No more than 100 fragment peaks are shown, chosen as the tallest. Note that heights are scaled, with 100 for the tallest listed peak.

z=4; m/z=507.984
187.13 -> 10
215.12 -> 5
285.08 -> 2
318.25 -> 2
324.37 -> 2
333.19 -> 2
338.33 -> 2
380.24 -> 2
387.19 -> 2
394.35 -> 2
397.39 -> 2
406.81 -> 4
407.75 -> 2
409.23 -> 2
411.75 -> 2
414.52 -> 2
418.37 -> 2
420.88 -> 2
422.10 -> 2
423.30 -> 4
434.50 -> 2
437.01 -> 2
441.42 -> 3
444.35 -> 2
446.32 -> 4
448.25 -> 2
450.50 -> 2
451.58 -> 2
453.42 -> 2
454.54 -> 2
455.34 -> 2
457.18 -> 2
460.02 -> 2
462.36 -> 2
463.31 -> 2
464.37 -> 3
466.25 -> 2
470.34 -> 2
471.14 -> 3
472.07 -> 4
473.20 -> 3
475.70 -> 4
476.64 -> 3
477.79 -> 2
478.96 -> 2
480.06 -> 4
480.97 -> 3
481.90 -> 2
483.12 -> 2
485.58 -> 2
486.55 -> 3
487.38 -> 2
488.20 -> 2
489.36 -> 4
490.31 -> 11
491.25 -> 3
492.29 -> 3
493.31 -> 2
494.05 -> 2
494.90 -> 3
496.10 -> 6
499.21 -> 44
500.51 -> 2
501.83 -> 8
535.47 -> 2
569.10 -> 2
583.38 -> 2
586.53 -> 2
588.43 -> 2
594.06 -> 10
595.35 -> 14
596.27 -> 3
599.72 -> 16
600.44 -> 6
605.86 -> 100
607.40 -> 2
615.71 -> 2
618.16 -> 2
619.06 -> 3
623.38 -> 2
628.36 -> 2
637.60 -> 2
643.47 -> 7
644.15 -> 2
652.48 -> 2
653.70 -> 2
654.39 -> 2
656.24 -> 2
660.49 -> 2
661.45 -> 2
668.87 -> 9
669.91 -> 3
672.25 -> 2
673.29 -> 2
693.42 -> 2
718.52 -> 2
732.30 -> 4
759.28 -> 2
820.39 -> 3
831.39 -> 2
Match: TIGHGQVFTQNSSYSHHE (confident)
PTMs: none | Chemical formula: C87H125N27O30 | Calculated mass: 2027.9086 Da | Bond coverage: 7 of 17 | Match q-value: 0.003 | Order not shown by the fragments: T1-I2, G3-H4, G5-Q6, T9-S13, Y14-H16, H17-E18
Peaks accounted for: 187.13 -> a2, 215.12 -> b2, 285.08 -> y2, 409.23 -> b4, 594.06 -> b6, 595.35 -> y10^2+, 599.72 -> y16-H2O^3+, 605.86 -> y16^3+, 668.87 -> y11^2+, 672.25 -> y5, 693.42 -> b7

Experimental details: Recorded for this sample: run type: standard; material: synthetic tryptic peptide pool. Spectra from Orbitrap Fusion ETD, fragmentation method CID. Expect fragment mass errors of up to 0.5 m/z. Origin: chemical peptide synthesis.